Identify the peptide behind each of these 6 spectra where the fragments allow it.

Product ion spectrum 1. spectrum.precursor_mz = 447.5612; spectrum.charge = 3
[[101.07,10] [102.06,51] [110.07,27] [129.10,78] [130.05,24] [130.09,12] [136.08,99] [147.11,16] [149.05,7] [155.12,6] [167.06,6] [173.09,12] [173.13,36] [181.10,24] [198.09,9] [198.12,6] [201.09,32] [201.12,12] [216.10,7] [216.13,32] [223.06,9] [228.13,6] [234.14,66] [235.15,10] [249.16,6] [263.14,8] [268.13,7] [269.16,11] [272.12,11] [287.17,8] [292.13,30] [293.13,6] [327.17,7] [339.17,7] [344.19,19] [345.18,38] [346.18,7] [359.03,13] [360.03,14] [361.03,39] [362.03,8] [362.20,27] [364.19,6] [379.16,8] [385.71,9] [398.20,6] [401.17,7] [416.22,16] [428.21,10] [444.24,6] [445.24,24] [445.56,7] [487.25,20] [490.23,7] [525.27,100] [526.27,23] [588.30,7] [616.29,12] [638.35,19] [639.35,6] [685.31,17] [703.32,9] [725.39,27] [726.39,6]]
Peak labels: nothing assigned
What it could be: unidentified

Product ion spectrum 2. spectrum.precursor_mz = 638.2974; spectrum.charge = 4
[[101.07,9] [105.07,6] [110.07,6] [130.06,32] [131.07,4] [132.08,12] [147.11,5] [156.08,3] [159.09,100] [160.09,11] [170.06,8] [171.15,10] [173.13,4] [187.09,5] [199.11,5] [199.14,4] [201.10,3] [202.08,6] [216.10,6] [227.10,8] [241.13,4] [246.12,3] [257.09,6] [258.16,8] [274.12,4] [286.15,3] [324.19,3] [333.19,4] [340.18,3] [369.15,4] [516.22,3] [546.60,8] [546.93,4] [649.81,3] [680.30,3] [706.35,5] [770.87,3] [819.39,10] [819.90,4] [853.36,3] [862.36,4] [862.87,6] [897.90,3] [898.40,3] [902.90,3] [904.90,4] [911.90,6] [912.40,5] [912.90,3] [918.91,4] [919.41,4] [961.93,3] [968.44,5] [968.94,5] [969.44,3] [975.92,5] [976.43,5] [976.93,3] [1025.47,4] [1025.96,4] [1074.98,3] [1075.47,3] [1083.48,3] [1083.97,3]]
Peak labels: nothing assigned
What it could be: no reliable match

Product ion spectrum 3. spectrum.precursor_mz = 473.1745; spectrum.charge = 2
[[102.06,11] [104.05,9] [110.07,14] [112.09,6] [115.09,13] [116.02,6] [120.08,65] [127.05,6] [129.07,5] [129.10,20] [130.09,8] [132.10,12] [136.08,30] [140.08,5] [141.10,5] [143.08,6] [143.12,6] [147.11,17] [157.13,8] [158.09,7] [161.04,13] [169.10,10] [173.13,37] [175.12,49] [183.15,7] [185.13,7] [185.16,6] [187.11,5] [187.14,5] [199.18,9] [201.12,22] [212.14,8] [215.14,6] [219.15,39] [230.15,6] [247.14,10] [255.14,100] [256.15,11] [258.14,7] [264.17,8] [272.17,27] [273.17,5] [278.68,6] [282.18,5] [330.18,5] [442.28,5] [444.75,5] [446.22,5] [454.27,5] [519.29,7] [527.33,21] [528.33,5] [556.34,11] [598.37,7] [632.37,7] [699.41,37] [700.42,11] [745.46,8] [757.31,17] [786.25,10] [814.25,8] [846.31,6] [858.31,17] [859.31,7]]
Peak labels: nothing assigned
What it could be: unidentified

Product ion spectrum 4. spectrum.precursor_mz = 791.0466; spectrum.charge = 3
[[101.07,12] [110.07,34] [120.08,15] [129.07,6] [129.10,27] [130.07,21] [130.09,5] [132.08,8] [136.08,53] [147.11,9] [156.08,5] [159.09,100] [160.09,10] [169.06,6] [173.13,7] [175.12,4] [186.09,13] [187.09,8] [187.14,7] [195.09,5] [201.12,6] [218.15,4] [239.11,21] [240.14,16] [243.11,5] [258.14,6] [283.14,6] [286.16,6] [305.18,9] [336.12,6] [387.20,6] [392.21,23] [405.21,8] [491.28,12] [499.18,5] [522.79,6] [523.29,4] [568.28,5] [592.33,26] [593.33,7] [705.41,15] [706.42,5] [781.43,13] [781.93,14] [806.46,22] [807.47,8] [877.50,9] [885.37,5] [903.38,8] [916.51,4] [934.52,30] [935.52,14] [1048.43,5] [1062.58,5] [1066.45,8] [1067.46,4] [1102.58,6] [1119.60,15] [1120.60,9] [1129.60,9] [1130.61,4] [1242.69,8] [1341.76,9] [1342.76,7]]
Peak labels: nothing assigned
What it could be: unassigned

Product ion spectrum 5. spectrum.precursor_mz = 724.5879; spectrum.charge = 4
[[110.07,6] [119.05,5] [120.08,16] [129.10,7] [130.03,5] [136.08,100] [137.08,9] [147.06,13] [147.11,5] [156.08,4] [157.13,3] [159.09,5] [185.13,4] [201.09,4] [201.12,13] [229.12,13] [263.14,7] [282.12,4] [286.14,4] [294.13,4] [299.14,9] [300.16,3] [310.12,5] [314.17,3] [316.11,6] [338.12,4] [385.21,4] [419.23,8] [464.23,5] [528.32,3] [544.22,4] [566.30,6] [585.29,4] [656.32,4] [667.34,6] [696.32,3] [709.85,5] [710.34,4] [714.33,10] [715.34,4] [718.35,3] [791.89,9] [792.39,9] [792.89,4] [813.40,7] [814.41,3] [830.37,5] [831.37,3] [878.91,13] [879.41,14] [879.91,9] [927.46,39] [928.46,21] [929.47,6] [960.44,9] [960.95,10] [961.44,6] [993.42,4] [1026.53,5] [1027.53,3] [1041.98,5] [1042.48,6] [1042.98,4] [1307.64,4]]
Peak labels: nothing assigned
What it could be: unknown

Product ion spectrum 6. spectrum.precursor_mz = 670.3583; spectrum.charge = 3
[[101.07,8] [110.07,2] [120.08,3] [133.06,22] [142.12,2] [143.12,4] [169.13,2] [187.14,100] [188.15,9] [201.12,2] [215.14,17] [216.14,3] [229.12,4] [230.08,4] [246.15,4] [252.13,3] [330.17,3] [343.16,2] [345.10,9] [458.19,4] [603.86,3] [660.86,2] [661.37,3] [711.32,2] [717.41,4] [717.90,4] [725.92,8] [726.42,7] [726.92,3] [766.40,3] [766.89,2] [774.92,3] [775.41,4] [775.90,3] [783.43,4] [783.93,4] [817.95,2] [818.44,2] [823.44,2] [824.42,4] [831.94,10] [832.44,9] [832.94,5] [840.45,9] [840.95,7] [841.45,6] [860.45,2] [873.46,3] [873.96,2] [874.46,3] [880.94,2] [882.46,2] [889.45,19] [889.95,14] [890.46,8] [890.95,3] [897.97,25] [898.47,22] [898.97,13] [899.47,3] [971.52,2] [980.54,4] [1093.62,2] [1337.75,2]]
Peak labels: nothing assigned
What it could be: no confident match

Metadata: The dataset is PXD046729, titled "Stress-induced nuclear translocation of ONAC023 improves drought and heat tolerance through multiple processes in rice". The analysed material came from Oryza sativa. MS used: LTQ Orbitrap Velos. Low-resolution MS/MS; allow 0.5 m/z on fragment masses.